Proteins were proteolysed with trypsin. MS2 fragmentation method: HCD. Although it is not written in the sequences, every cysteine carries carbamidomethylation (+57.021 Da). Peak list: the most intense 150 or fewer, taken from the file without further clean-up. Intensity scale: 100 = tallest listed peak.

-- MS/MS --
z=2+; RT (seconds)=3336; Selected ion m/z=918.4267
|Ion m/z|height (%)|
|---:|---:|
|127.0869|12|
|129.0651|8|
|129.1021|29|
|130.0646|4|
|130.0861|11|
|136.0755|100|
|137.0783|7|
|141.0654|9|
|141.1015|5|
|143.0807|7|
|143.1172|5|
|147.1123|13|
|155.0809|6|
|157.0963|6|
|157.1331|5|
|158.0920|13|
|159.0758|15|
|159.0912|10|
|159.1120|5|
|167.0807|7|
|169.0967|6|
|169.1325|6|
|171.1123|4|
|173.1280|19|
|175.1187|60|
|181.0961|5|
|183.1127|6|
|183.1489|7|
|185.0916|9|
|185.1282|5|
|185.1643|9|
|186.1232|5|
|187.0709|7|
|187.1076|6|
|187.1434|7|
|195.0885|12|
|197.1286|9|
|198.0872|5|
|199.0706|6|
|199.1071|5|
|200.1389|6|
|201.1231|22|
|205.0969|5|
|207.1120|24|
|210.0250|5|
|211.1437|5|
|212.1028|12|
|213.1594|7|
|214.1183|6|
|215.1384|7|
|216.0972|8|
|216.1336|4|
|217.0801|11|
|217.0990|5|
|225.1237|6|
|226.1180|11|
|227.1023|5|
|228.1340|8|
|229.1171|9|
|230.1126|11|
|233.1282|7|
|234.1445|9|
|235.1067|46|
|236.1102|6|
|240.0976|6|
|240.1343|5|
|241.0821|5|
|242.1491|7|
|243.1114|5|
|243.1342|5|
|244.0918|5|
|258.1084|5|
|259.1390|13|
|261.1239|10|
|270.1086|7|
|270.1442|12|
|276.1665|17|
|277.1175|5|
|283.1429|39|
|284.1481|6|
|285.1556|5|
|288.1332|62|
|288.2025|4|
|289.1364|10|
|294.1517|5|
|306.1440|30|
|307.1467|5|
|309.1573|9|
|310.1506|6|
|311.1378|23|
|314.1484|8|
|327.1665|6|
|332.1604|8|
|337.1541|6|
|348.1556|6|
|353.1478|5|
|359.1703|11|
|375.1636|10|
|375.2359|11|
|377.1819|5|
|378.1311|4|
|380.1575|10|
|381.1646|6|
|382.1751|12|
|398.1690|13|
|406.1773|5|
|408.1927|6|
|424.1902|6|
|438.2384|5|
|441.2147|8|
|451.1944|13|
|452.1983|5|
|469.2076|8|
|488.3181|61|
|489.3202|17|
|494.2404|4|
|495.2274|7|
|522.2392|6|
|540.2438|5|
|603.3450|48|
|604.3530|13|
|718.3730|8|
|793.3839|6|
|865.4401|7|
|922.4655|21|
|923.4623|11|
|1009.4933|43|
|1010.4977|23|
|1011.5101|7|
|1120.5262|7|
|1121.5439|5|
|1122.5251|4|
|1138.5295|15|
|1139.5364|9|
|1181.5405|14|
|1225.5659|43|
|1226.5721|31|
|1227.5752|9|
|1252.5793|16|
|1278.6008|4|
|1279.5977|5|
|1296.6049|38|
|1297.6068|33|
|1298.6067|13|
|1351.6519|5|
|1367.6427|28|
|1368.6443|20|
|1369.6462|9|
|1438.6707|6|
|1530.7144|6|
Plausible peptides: {"ASFYAASESGFDDLVTR": 0.99}
Mods: none
Share of listed intensity explained: 68%
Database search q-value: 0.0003
Assigned peaks: 136.0755 (imm Y); 137.0783 (imm Y isotope); 141.0654 (b2-H2O); 143.0807 (int. AA); 158.0920 (y1-NH3); 159.0758 (b2); 173.1280 (int. VT-CO); 175.1187 (y1); 183.1127 (int. VT-H2O); 185.1643 (int. LV-CO); 199.0706 (int. SE-H2O); 201.1231 (int. VT); 205.0969 (int. GF); 207.1120 (int. SF-CO); 212.1028 (int. AAS-H2O); 213.1594 (int. LV); 217.0801 (int. SE); 217.0990 (int. SF-H2O); 229.1171 (int. DL); 230.1126 (int. AAS); 235.1067 (int. SF); 236.1102 (int. SF isotope); 259.1390 (y2-NH3); 276.1665 (y2); 283.1429 (int. FY-CO); 284.1481 (int. FY-CO isotope); 288.1332 (b3-H2O); 289.1364 (b3-H2O isotope); 306.1440 (b3); 307.1467 (b3 isotope); 311.1378 (int. FY); 375.2359 (y3); 378.1311 (int. FDD); 380.1575 (int. SFY-H2O); 382.1751 (int. FYA); 398.1690 (int. SFY); 441.2147 (a4); 451.1944 (b4-H2O); 452.1983 (b4-H2O isotope); 469.2076 (b4); 488.3181 (y4); 489.3202 (y4 isotope); 522.2392 (b5-H2O); 540.2438 (b5); 603.3450 (y5); 604.3530 (y5 isotope); 718.3730 (y6); 865.4401 (y7); 922.4655 (y8); 923.4623 (y8 isotope); 1009.4933 (y9); 1010.4977 (y9 isotope); 1011.5101 (y9 2nd isotope); 1120.5262 (y10-H2O); 1138.5295 (y10); 1139.5364 (y10 isotope); 1225.5659 (y11); 1226.5721 (y11 isotope); 1227.5752 (y11 2nd isotope); 1278.6008 (y12-H2O); 1279.5977 (y12-H2O isotope); 1296.6049 (y12); 1297.6068 (y12 isotope); 1298.6067 (y12 2nd isotope); 1367.6427 (y13); 1368.6443 (y13 isotope); 1369.6462 (y13 2nd isotope); 1530.7144 (y14)